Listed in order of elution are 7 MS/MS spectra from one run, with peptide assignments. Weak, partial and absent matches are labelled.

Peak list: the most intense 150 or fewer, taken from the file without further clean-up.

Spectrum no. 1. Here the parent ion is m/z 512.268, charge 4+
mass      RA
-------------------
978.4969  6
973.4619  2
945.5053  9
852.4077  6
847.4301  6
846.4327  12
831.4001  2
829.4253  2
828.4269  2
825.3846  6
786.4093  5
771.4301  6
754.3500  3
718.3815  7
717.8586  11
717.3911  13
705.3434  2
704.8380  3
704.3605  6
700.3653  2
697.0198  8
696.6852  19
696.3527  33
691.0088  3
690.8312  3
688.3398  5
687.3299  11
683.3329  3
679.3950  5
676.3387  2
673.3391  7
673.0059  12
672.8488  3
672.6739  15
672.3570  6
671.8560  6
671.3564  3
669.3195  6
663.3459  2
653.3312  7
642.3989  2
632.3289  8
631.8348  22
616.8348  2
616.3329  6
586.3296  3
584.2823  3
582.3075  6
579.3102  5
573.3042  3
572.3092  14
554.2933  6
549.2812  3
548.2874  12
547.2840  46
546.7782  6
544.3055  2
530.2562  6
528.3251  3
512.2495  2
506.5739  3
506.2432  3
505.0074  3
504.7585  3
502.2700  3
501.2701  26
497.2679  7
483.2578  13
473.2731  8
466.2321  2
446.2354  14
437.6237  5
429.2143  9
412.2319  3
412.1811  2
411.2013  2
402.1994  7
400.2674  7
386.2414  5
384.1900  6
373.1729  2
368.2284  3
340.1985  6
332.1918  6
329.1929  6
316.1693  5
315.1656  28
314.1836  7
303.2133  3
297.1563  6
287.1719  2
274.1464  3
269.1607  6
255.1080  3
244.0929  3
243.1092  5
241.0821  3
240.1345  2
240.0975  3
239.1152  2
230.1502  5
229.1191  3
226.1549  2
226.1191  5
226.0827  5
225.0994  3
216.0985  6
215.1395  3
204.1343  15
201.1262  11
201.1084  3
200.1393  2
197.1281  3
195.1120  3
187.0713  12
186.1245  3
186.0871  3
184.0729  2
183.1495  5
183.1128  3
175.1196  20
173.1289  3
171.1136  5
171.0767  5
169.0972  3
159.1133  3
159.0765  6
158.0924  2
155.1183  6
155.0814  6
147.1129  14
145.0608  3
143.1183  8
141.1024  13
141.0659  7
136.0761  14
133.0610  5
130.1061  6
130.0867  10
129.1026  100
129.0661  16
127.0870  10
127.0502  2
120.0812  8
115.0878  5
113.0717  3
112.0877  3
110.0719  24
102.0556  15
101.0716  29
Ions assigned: 129.1026 = y1-H2O, 547.2840 = y5, 101.0716 = immonium Q, 315.1656 = b3, 501.2701 = b5, 102.0556 = immonium E, 204.1343 = y2, 446.2354 = y4, 147.1129 = y1, 572.3092 = b6, 717.3911 = y7, 483.2578 = b5-H2O, 548.2874 = y5 13C, 846.4327 = y8, 687.3299 = b7, 130.0867 = y1-NH3, 429.2143 = y4-NH3, 945.5053 = y9, 473.2731 = a5, 402.1994 = b4, 314.1836 = y3-H2O, 384.1900 = b4-H2O, 130.1061 = y1-H2O 13C, 672.3570 = y13-NH3²⁺ 13C, 554.2933 = b6-H2O, 671.8560 = y13-NH3²⁺, 332.1918 = y3, 847.4301 = y8 13C, 616.3329 = y12²⁺, 530.2562 = y5-NH3, 669.3195 = b7-H2O, 297.1563 = b3-H2O, 316.1693 = b3 13C, 386.2414 = int. GTKV, 579.3102 = y11-NH3²⁺, 183.1128 = b2-NH3, 671.3564 = y13-H2O²⁺, 274.1464 = y5²⁺, 502.2700 = b5 13C, 186.1245 = y2-H2O, 973.4619 = b10, 544.3055 = a6, 373.1729 = int. ADSV, 829.4253 = y8-H2O 13C, 200.1393 = b2, 287.1719 = a3, 828.4269 = y8-H2O, 700.3653 = y7-NH3, 616.8348 = y12²⁺ 13C
Suggested sequence: KADSVAN[+0.9840]QGTKVEGITNQGK
Match probability: 90%
Not ruled out: KADSVANQ[+0.9840]GTKVEGITNQGK 10%
Too few site-determining ions to place the modification firmly.
Matched intensity: 47%; Protein match: Ribosome-binding protein 1 (RRBP1, Q9P2E9)

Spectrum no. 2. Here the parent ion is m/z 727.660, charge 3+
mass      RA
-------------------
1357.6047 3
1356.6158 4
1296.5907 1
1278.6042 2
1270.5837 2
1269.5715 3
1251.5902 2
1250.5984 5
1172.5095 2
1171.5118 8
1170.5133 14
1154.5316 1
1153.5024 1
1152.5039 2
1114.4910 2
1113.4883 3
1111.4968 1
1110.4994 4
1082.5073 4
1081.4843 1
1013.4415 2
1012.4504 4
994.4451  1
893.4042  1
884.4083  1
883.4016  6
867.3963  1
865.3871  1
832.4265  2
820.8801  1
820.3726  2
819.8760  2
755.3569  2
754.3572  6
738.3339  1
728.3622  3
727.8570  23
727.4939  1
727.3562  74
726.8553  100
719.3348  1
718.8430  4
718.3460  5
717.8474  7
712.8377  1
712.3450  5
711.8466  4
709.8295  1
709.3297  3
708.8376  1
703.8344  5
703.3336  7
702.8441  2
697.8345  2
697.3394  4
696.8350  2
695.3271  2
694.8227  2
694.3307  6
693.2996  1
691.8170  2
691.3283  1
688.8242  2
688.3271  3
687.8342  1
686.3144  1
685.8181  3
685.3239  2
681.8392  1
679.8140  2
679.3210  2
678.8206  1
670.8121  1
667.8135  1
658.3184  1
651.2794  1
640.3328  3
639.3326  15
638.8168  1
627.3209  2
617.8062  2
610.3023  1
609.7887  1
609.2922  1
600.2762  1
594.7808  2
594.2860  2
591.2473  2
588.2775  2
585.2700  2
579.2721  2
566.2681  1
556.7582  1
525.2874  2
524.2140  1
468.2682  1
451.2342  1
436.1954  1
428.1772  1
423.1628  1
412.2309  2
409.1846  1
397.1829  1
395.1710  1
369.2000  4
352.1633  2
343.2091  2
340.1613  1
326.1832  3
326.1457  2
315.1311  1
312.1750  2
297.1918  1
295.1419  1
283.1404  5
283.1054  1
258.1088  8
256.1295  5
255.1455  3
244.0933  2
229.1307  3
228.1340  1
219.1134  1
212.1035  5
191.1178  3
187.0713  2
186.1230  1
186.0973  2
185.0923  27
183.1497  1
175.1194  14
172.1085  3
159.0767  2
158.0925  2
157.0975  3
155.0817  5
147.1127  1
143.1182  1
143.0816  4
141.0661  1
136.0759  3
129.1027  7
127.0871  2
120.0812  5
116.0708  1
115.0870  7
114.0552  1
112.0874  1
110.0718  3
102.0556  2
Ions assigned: 639.3326 = y7, 1170.5133 = y12, 175.1194 = y1, 258.1088 = int. AAD, 1171.5118 = y12 13C, 883.4016 = y9, 754.3572 = y8, 212.1035 = int. GGP, 283.1404 = y6-NH3²⁺, 369.2000 = y3, 1356.6158 = y14, 1012.4504 = y10, 229.1307 = a3, 110.0718 = immonium H, 1269.5715 = y13, 640.3328 = y7 13C, 1113.4883 = y11, 755.3569 = y8 13C, 1270.5837 = y13 13C, 312.1750 = y2, 1152.5039 = y12-H2O, 819.8760 = y18²⁺, 158.0925 = a2, 525.2874 = y5, 1114.4910 = y11 13C, 820.3726 = y18²⁺ 13C, 244.0933 = int. ADG, 102.0556 = immonium E, 1172.5095 = y12 13C2, 994.4451 = y10-H2O, 315.1311 = int. AADG, 112.0874 = immonium R-NH3, 1153.5024 = y12-H2O 13C, 820.8801 = y18²⁺ 13C2, 451.2342 = y4-NH3, 678.8206 = y14²⁺, 865.3871 = y9-H2O, 884.4083 = y9 13C, 468.2682 = y4
Suggested sequence: [+43.0058]-AAADGGGPGGASVGTEEDGGGVGHR
Match probability: 99%
Not ruled out: none
Matched intensity: 24%; Protein match: Structural maintenance of chromosomes flexible hinge domain-containing protein 1 (SMCHD1, A6NHR9)

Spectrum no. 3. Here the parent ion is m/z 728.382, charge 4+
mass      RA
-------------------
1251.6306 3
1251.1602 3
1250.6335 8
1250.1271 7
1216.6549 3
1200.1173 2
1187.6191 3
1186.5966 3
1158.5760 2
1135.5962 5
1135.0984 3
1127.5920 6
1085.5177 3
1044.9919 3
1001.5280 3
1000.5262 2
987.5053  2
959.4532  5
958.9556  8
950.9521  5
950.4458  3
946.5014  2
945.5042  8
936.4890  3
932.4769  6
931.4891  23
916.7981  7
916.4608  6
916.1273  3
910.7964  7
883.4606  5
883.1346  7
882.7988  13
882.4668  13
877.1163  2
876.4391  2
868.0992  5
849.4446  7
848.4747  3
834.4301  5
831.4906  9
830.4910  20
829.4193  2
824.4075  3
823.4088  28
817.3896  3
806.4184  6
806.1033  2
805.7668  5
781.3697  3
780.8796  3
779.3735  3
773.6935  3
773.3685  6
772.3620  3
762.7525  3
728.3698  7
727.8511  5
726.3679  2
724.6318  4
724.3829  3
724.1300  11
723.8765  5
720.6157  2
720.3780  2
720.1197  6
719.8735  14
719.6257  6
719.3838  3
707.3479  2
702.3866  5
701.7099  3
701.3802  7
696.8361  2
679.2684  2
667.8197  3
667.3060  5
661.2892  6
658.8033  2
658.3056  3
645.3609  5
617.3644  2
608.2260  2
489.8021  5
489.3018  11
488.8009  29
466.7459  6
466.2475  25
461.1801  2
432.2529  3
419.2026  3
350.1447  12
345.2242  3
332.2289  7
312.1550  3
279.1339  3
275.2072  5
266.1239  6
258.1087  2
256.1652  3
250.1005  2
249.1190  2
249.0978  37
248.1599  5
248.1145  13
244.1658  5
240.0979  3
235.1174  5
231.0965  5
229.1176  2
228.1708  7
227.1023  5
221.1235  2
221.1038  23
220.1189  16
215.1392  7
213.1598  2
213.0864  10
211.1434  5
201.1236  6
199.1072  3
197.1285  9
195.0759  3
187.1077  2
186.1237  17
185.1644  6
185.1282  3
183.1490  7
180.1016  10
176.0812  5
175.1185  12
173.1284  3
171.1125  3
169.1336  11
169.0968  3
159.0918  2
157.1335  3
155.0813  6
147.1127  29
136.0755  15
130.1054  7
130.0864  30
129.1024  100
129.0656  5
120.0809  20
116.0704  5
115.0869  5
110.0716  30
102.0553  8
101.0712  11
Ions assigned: 129.1024 = y1-H2O, 249.0978 = b2-NH3, 130.0864 = y1-NH3, 110.0716 = immonium H, 488.8009 = y8²⁺, 147.1127 = y1, 120.0809 = immonium F, 248.1145 = b2-H2O, 882.7988 = y22³⁺ 13C, 882.4668 = y22³⁺, 350.1447 = b3-NH3, 489.3018 = y8²⁺ 13C, 724.1300 = prec-NH3⁴⁺, 101.0712 = a1, 102.0553 = immonium E, 958.9556 = b16-H2O²⁺, 332.2289 = y3, 883.1346 = y22³⁺ 13C2, 130.1054 = y1-H2O 13C, 701.3802 = y17³⁺, 266.1239 = b2, 667.3060 = b11-NH3²⁺, 489.8021 = y8²⁺ 13C2, 723.8765 = prec-H2O⁴⁺, 805.7668 = y20³⁺, 959.4532 = b16-H2O²⁺ 13C, 275.2072 = y2, 724.6318 = prec-NH3⁴⁺ 13C2, 724.3829 = prec-NH3⁴⁺ 13C, 701.7099 = y17³⁺ 13C, 419.2026 = int. DFR, 780.8796 = b13-H2O²⁺, 762.7525 = y19³⁺, 781.3697 = b13-NH3²⁺, 240.0979 = b4-NH3²⁺, 250.1005 = b2-NH3 13C, 806.1033 = y20³⁺ 13C, 608.2260 = b5-NH3, 679.2684 = b6-NH3, 249.1190 = b2-H2O 13C
Suggested sequence: QHTEEAIRQQEVEQLDFRDLLGKK
Match probability: 90%
Not ruled out: none
Matched intensity: 44%; Protein match: Myosin light chain kinase, smooth muscle (MYLK, Q15746)

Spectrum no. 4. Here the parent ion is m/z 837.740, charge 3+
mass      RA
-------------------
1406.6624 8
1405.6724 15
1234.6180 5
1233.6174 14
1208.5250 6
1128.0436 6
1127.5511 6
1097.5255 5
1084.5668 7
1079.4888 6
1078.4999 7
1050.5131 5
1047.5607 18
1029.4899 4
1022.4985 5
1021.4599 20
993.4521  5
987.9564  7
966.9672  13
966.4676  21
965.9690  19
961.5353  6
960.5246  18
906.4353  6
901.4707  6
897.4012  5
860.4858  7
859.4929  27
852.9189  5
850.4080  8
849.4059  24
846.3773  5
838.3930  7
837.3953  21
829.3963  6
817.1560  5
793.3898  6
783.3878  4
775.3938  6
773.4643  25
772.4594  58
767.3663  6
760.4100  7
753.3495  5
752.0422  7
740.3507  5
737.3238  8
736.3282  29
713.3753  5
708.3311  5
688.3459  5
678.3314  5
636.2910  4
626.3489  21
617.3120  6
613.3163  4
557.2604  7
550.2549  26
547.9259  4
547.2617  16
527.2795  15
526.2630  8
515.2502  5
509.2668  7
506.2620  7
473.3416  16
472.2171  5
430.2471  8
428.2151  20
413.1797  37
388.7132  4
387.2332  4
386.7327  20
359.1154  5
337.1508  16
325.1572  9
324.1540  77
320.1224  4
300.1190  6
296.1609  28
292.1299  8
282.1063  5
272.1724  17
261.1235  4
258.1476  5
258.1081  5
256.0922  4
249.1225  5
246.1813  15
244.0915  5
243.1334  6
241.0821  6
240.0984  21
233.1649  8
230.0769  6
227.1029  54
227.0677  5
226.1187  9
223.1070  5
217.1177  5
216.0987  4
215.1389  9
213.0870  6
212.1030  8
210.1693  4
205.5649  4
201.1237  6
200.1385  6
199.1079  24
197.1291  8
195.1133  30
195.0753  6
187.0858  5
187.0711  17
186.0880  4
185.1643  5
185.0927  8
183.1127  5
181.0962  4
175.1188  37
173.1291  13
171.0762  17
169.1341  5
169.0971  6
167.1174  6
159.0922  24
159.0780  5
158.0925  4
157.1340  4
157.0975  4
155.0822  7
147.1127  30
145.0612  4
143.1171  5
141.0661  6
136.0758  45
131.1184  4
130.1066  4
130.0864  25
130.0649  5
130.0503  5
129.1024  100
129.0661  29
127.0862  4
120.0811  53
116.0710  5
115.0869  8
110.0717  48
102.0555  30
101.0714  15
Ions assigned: 129.1024 = y1-H2O, 324.1540 = int. PPE, 772.4594 = y7, 413.1797 = int. PEW, 147.1127 = y1, 102.0555 = immonium E, 736.3282 = int. PPEPEW, 859.4929 = y8, 130.0864 = y1-NH3, 773.4643 = y7 13C, 159.0922 = immonium W, 626.3489 = int. PSDKVV, 240.0984 = b2-NH3, 966.4676 = y18²⁺ 13C, 428.2151 = int. PSDK, 386.7327 = y7²⁺, 965.9690 = y18²⁺, 1047.5607 = y10, 960.5246 = y9, 473.3416 = y4, 337.1508 = b3-NH3, 1405.6724 = y14, 246.1813 = y2, 101.0714 = a1, 527.2795 = int. PSDKV, 1233.6174 = y12, 966.9672 = y18²⁺ 13C2, 173.1291 = y3²⁺, 325.1572 = int. PPE 13C, 526.2630 = int. PEWI, 430.2471 = y8²⁺, 961.5353 = y9 13C, 617.3120 = y12²⁺, 300.1190 = int. PSD, 230.0769 = int. GDG, 1128.0436 = y21²⁺ 13C, 1127.5511 = y21²⁺, 1234.6180 = y12 13C, 852.9189 = y16²⁺, 282.1063 = int. PSD-H2O, 472.2171 = int. WIGD, 387.2332 = y7²⁺ 13C
Suggested sequence: QQPPEPEWIGDGESTSPSDKVVK at M+1
Match probability: 75%
Not ruled out: Q[+0.9840]QPPEPEWIGDGESTSPSDKVVK 10%; QQ[+0.9840]PPEPEWIGDGESTSPSDKVVK 5%
Protein match: ATP-binding cassette sub-family F member 1 (ABCF1, Q8NE71)

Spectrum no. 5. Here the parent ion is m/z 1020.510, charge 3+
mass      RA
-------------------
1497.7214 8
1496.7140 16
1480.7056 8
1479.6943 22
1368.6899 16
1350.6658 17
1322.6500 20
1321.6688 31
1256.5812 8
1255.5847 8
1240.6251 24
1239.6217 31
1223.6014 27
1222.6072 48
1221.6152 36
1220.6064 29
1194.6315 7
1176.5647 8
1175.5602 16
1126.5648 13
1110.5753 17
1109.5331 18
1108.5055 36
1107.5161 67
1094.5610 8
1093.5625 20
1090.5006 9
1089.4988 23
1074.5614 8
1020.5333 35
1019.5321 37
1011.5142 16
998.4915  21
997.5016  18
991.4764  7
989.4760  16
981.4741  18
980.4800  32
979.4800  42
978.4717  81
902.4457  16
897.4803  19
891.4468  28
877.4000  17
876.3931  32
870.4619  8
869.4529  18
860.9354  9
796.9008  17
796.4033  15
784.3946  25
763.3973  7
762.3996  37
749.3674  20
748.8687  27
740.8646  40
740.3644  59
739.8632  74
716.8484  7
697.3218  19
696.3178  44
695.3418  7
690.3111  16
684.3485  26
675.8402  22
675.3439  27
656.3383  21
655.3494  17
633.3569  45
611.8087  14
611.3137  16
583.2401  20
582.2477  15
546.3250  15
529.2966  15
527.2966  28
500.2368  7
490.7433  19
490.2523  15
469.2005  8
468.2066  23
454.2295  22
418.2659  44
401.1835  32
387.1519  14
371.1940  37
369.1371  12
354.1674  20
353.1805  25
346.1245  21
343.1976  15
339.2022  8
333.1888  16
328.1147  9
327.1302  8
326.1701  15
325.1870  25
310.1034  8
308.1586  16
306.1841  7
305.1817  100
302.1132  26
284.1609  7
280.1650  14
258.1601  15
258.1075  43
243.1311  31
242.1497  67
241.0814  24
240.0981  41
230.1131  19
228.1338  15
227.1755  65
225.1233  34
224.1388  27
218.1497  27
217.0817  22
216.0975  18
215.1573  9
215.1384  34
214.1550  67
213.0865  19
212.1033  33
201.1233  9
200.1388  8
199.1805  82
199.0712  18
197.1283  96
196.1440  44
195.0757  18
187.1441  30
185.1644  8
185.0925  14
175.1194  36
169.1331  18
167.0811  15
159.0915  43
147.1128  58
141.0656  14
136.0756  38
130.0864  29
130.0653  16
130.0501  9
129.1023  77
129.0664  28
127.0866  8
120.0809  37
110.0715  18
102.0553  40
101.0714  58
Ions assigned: 305.1817 = y3, 197.1283 = int. TL-H2O, 978.4717 = y9, 129.1023 = y1-H2O, 739.8632 = b12-H2O²⁺, 1107.5161 = y10, 242.1497 = b2, 214.1550 = a2, 740.3644 = b12-H2O²⁺ 13C, 147.1128 = y1, 101.0714 = a1, 1222.6072 = b10-NH3, 633.3569 = y6, 418.2659 = y4, 696.3178 = b6-NH3, 258.1075 = int. EQ, 979.4800 = y9 13C, 240.0981 = int. EQ-H2O, 740.8646 = b12-H2O²⁺ 13C2, 102.0553 = immonium E, 371.1940 = b3, 762.3996 = y7, 1221.6152 = b10-H2O, 225.1233 = b2-NH3, 215.1384 = int. TL, 212.1033 = int. QT-H2O, 980.4800 = y9 13C2, 1239.6217 = b10, 187.1441 = int. TL-CO, 1220.6064 = y11, 130.0864 = y1-NH3, 527.2966 = int. QRLE, 891.4468 = y8, 675.3439 = b11-H2O²⁺, 218.1497 = y2, 1223.6014 = b10-NH3 13C, 748.8687 = b12²⁺, 224.1388 = b2-H2O, 684.3485 = b11²⁺, 353.1805 = b3-H2O, 1240.6251 = b10 13C, 468.2066 = b4-H2O, 1089.4988 = y10-H2O, 675.8402 = b11-H2O²⁺ 13C, 1479.6943 = b12-NH3, 217.0817 = int. ES, 346.1245 = int. ESE, 354.1674 = b3-NH3, 749.3674 = b12²⁺ 13C, 583.2401 = b5-NH3, 1093.5625 = b9-NH3, 230.1131 = int. QT, 490.7433 = b8-NH3²⁺, 697.3218 = b6-NH3 13C, 869.4529 = b14²⁺, 997.5016 = b8, 199.0712 = int. ES-H2O, 216.0975 = int. SQ, 1350.6658 = b11-NH3, 796.9008 = b13-NH3²⁺, 611.3137 = b10-H2O²⁺, 529.2966 = y5-NH3, 796.4033 = b13-H2O²⁺, 343.1976 = a3, 490.2523 = b8-H2O²⁺, 228.1338 = int. NI, 546.3250 = y5, 582.2477 = b5-H2O, 387.1519 = int. EQE, 201.1233 = y2-NH3, 1090.5006 = y10-H2O 13C, 328.1147 = int. ESE-H2O, 860.9354 = b14-NH3²⁺, 215.1573 = a2 13C, 200.1388 = y2-H2O, 1094.5610 = b9-NH3 13C, 1480.7056 = b12-NH3 13C, 306.1841 = y3 13C, 500.2368 = int. LEQE, 716.8484 = y13-NH3²⁺, 695.3418 = b6-H2O, 763.3973 = y7 13C
Suggested sequence: QLEDNIQRLEQEIQTLESEESQISAK at M+1
Match probability: 85%
Not ruled out: none
Matched intensity: 64%; Protein match: PALM2-AKAP2 fusion protein (PALM2AKAP2, Q9Y2D5)

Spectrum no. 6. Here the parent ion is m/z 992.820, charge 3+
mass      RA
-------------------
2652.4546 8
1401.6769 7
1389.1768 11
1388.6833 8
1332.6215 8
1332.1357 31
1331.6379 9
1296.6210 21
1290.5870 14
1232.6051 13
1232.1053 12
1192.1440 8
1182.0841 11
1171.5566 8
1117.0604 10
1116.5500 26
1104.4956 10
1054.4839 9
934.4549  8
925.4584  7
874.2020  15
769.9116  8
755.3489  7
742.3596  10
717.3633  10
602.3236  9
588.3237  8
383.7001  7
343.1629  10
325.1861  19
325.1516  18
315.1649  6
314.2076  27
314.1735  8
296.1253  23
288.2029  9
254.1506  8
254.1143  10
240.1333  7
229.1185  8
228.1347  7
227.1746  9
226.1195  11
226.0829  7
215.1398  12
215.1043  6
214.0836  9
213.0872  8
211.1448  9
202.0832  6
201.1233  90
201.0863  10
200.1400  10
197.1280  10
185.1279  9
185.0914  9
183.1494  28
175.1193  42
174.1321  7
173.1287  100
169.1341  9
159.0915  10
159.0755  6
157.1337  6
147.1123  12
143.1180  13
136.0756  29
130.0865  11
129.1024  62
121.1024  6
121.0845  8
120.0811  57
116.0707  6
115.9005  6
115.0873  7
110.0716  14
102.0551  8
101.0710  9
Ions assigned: 173.1287 = a2, 201.1233 = b2, 175.1193 = y1, 1332.1357 = y22²⁺, 314.2076 = b3, 1296.6210 = y21²⁺, 1290.5870 = y10, 1232.6051 = y20²⁺ 13C, 1232.1053 = y20²⁺, 1389.1768 = y23²⁺ 13C, 1104.4956 = y8, 159.0915 = immonium W, 717.3633 = y5, 101.0710 = immonium Q, 1388.6833 = y23²⁺, 588.3237 = y4, 314.1735 = int. LAE, 102.0551 = immonium E, 1401.6769 = b24²⁺, 174.1321 = a2 13C
Suggested sequence: SILAETEGMLRDLQ[+0.9840]KSVEEEEQVWR
Match probability: 90%
Not ruled out: none
Matched intensity: 39%; Protein match: Ribosome-binding protein 1 (RRBP1, Q9P2E9)

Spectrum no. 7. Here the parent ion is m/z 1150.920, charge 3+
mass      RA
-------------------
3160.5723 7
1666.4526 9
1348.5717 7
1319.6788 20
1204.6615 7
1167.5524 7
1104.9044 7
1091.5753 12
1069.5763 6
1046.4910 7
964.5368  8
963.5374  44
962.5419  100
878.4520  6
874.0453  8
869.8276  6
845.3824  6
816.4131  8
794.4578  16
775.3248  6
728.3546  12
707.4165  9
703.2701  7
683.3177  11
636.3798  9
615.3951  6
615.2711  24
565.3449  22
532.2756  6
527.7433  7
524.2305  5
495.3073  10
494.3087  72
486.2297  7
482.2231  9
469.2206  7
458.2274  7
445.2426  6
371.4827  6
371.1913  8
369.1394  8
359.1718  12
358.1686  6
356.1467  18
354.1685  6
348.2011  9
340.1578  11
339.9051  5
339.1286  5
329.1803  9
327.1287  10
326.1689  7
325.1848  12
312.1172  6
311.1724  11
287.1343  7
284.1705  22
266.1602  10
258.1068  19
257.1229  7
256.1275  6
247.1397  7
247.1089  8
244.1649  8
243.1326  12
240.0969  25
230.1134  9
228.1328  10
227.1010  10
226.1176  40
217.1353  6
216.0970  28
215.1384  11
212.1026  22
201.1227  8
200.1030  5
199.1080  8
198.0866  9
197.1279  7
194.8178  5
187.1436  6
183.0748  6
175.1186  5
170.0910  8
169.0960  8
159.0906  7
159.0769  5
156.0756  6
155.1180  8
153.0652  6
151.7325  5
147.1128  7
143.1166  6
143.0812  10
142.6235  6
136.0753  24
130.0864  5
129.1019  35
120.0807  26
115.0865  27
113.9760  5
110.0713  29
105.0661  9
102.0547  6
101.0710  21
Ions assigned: 962.5419 = y10, 494.3087 = y4, 963.5374 = y10 13C, 129.1019 = y1-H2O, 110.0713 = immonium H, 115.0865 = a2, 615.2711 = b6, 565.3449 = y5, 212.1026 = b3-H2O, 284.1705 = y2, 101.0710 = immonium Q, 1319.6788 = y13, 794.4578 = y8, 728.3546 = b7, 359.1718 = int. LNM, 1091.5753 = y11, 340.1578 = b4-H2O, 311.1724 = int. AAAP, 266.1602 = y2-H2O, 143.0812 = b2, 495.3073 = y4 13C, 329.1803 = int. QSI, 348.2011 = int. PLH, 230.1134 = b3, 636.3798 = y6, 707.4165 = y7, 371.1913 = int. QEI, 964.5368 = y10 13C2, 486.2297 = b5, 147.1128 = y1, 287.1343 = int. ASQ, 1167.5524 = b11-H2O, 1204.6615 = y12, 358.1686 = b4, 256.1275 = int. PAS, 102.0547 = immonium E, 130.0864 = y1-NH3
Suggested sequence: AASQQEIEQSIETLNMLMLDLEPASAAAPLHK at M+1
Match probability: 90%
Not ruled out: none
Matched intensity: 52%; Protein match: Tensin-1 (TNS1, Q9HBL0)

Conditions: Sample organism: Homo sapiens. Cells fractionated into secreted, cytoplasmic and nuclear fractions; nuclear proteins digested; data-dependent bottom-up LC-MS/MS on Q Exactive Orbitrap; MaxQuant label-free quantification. Recorded for this sample: material: primary fibroblasts; treatment: untreated control; extract: nuclear protein fraction; method: LC-MS/MS Q Exactive, data-dependent, label-free. Protease: trypsin. Fragmentation: HCD.